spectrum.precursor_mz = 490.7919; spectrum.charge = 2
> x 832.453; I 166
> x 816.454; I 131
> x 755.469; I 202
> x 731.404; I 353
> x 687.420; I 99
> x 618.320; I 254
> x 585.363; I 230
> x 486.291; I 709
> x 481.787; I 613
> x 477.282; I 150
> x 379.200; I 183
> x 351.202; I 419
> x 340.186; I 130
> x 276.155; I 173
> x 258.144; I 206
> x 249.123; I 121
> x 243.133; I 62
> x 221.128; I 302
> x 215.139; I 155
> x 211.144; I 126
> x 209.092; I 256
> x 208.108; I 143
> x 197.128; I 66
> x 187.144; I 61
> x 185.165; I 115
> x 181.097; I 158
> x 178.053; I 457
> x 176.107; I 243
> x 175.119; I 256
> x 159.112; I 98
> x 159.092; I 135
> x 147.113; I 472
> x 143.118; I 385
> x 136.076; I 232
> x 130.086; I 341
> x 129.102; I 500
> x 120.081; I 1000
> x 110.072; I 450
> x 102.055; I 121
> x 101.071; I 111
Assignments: a1 = 101.071; imm. E = 102.055; y1-H2O = 129.102; y1-NH3 = 130.086; y1 = 147.113; b2-H2O = 208.108; b2-NH3 = 209.092; y2-H2O = 258.144; y2 = 276.155; internal PLE = 340.186; b4-NH3 = 379.200; b5-H2O = 477.282; p-H2O^2 = 481.787; y4 = 486.291; y5 = 585.363; b7-H2O = 687.420; y7 = 755.469; b8-H2O = 816.454
Match: QPGLVPLEK
Certainty: 99%
Not ruled out: none in contention
Formula: C45H77N11O13; Mass error: -1.0 ppm; Bonds covered: 5 of 8; Source protein: Nuclear pore complex protein Nup98-Nup96 (Nup98, Q6PFD9); Protein's organism: Mus musculus; Neutral mass: 979.569 Da; Residues whose order the peaks leave open: Q1-P2, G3-L4, P6-L7

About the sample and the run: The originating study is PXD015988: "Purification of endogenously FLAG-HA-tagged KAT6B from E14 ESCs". Derived from Mus musculus. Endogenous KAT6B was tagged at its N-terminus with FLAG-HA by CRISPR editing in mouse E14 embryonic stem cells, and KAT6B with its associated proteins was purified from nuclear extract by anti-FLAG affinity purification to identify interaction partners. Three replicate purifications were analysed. Sample conditions: strain: E14 embryonic stem cells; material: nuclear extract; genotype: endogenous N-terminal FLAG-HA-tagged Kat6b; treatment: FLAG affinity purification, bait KAT6B; extract: anti-FLAG pull-down eluate, in-gel trypsin digest. Cleavage enzyme: trypsin. Spectra were acquired by HCD fragmentation; the instrument was Orbitrap Fusion Lumos.